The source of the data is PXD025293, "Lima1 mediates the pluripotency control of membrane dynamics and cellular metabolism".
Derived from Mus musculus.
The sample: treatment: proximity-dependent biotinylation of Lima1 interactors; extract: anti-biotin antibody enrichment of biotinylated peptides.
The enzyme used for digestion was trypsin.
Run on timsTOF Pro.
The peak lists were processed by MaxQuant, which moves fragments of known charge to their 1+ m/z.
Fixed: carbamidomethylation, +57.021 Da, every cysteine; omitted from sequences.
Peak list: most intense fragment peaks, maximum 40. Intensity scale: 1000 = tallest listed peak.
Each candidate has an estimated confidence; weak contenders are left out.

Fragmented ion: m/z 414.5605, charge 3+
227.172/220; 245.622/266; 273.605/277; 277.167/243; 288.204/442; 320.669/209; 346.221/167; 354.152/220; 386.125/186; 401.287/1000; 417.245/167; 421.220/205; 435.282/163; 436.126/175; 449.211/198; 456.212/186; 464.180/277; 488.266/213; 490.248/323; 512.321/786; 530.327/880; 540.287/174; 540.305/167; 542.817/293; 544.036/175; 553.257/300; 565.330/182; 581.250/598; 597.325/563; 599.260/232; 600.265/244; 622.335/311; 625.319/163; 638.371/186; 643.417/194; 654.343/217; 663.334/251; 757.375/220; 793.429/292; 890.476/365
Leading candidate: TLHSCLELLR
Match confidence: 99%
Molecular formula: C53H92N16O16S | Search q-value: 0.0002 | From protein: Double-strand break repair protein MRE11 (Mre11, Q61216) | Position in protein: 71-80 | Protein's organism: Mus musculus | Precursor neutral mass: 1240.660 Da | Residues the ladder does not order: T1-H3, S4-C5, L9-R10
Marked peaks:
227.172/220 [?]; 245.622/266 [?]; 273.605/277 [?]; 277.167/243 [?]; 288.204/442 [y2]; 320.669/209 [?]; 346.221/167 [?]; 354.152/220 [?]; 386.125/186 [?]; 401.287/1000 [y3]; 417.245/167 [?]; 421.220/205 [b4-H2O]; 435.282/163 [?]; 436.126/175 [?]; 449.211/198 [?]; 456.212/186 [?]; 464.180/277 [?]; 488.266/213 [?]; 490.248/323 [?]; 512.321/786 [y4-H2O]; 530.327/880 [y4]; 540.287/174 [?]; 540.305/167 [?]; 542.817/293 [?]; 544.036/175 [?]; 553.257/300 [?]; 565.330/182 [?]; 581.250/598 [b5-H2O]; 597.325/563 [?]; 599.260/232 [b5]; 600.265/244 [?]; 622.335/311 [?]; 625.319/163 [?]; 638.371/186 [?]; 643.417/194 [y5]; 654.343/217 [?]; 663.334/251 [?]; 757.375/220 [?]; 793.429/292 [?]; 890.476/365 [y7]